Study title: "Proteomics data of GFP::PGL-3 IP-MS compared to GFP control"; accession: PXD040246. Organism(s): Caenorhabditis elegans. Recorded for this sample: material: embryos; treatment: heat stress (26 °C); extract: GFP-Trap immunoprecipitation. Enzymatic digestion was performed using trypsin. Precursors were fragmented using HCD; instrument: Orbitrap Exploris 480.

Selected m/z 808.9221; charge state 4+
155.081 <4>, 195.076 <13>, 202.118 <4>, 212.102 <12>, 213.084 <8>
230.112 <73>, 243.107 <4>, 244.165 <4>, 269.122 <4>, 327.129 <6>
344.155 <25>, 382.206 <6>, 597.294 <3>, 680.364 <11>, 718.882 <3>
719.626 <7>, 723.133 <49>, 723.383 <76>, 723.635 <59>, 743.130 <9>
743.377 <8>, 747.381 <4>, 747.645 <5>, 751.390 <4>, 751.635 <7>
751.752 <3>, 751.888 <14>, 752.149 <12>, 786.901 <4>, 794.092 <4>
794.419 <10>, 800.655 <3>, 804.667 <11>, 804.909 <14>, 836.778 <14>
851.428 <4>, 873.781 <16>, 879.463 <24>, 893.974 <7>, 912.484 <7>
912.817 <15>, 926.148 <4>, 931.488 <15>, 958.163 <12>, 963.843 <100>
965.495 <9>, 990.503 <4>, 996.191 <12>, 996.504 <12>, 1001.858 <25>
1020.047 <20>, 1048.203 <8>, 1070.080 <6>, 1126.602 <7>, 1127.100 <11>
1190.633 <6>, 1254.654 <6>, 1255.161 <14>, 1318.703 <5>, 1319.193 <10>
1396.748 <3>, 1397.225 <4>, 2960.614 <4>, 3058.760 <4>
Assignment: TQNPGVQQQNVPRPPQQQQQQRPAPTGPK
Certainty: 90%
Formula: C136H222N48O44; Calculated monoisotopic mass: 3231.6610 Da; Intensity explained: 66%; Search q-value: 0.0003
Marked peaks:
155.081	PG internal
202.118	a2
212.102	b2-H2O
213.084	b2-NH3
230.112	b2
243.107	QN internal
244.165	y2
269.122	NPG internal
327.129	b3-NH3
344.155	b3
382.206	PGVQ internal
597.294	b6
680.364	y18^3+
723.133	y26^4+
723.383	y13-H2O^2+
794.092	y21^3+
804.667	parent-NH3^4+
836.778	y22^3+
879.463	y23^3+
912.484	y24^3+
912.817	y24^3+ iso1
931.488	y25^3+
963.843	y26^3+
1001.858	y27^3+
1020.047	y18^2+
1126.602	y20^2+
1127.100	y20^2+ iso1
1190.633	y21^2+
1254.654	y22^2+
1255.161	y22^2+ iso1
1318.703	y23^2+
1396.748	y25^2+